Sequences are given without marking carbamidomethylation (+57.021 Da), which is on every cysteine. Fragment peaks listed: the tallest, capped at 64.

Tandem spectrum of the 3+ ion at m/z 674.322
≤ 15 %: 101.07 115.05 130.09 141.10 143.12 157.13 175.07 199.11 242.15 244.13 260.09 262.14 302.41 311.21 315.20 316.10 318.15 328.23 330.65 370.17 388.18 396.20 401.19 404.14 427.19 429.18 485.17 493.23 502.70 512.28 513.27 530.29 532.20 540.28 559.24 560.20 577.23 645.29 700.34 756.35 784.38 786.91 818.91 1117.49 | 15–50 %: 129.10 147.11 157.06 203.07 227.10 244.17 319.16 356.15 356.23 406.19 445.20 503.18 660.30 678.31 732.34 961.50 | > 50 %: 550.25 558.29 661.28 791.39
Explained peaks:
101.07 immonium Q
129.10 y1-H2O
130.09 y1-NH3
147.11 y1
175.07 a2
199.11 PE-CO internal
203.07 b2
227.10 PE internal
242.15 LQ internal
244.13 y2-H2O
260.09 SGD internal
262.14 y2
318.15 M(+15.99)GL internal
319.16 y3
328.23 K(+114.04)L-CO internal
330.65 y7-H2O^2
356.15 PEE internal
356.23 K(+114.04)L internal
388.18 y4-H2O
396.20 y8^2
406.19 y4
427.19 b3-H2O
445.20 b3
493.23 y5
503.18 PEEM(+15.99) internal
530.29 a4
540.28 b4-H2O
550.25 y6
558.29 b4
559.24 b9^2
560.20 PEEM(+15.99)G internal
660.30 y7-H2O
661.28 y7-NH3
678.31 y7
700.34 y14-CH4SO^2
732.34 y14^2
756.35 b13-NH3^2
784.38 b6
791.39 y8
961.50 y10
1117.49 b9
Sequence: SDK(+114.04)LPEEM(+15.99)GLLQGSSGDK, probability 99%
PTMs: a diglycine remnant of ubiquitin on K3 and oxidation on M8
Calculated mass: 2019.9419 Da
Matched intensity: 80%
Protein match: Cell surface glycoprotein MUC18 (MCAM, P43121)
Residues: 614-631
Protein's organism: Homo sapiens

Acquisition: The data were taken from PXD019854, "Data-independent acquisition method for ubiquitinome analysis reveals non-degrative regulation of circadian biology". Sampled organism(s): Homo sapiens. Sample conditions: strain: U2OS; material: cells; treatment: MG132 (proteasome inhibitor); dose: 10 µM; time: 4 h; medium: DMEM with 10% fetal bovine serum; extract: diGly (K-ε-GG) antibody enrichment; fraction: pool P2. The peptides result from digestion with trypsin. For these measurements the instrument was Q Exactive and fragmentation was done by HCD.